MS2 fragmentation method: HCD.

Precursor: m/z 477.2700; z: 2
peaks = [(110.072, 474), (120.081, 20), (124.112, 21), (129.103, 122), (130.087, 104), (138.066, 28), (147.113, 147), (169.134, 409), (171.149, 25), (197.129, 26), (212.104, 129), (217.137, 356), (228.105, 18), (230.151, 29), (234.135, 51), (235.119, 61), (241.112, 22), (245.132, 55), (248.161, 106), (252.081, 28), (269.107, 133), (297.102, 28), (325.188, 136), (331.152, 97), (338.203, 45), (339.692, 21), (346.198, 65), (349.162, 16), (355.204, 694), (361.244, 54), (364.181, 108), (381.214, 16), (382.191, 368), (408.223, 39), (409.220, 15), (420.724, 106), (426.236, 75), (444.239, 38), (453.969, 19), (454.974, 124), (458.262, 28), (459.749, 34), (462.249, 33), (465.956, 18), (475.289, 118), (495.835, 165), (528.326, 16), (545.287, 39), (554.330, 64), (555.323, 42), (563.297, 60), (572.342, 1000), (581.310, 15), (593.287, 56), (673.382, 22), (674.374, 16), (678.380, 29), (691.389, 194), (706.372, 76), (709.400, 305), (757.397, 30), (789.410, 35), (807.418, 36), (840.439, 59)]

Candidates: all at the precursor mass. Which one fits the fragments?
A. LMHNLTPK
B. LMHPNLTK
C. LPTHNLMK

Option: B; peptide: LMHPNLTK.

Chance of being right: 0.90
Peak labels: 110.072: H immonium, 129.103: y1-H2O, 130.087: y1-NH3, 147.113: y1, 212.104: internal PN, 217.137: a2, 230.151: y2-H2O, 235.119: internal HP, 241.112: internal MH-CO, 245.132: b2, 248.161: y2, 269.107: internal MH, 325.188: internal PNL, 346.198: y6-H2O 2+, 349.162: internal HPN, 355.204: y6 2+, 361.244: y3, 364.181: b3-H2O, 382.191: b3, 420.724: y7 2+, 426.236: internal PNLT, 458.262: y4-NH3, 462.249: internal HPNL, 475.289: y4, 554.330: y5-H2O, 572.342: y5, 593.287: b5, 678.380: a6, 691.389: y6-H2O, 706.372: b6, 709.400: y6, 789.410: b7-H2O, 807.418: b7, 840.439: y7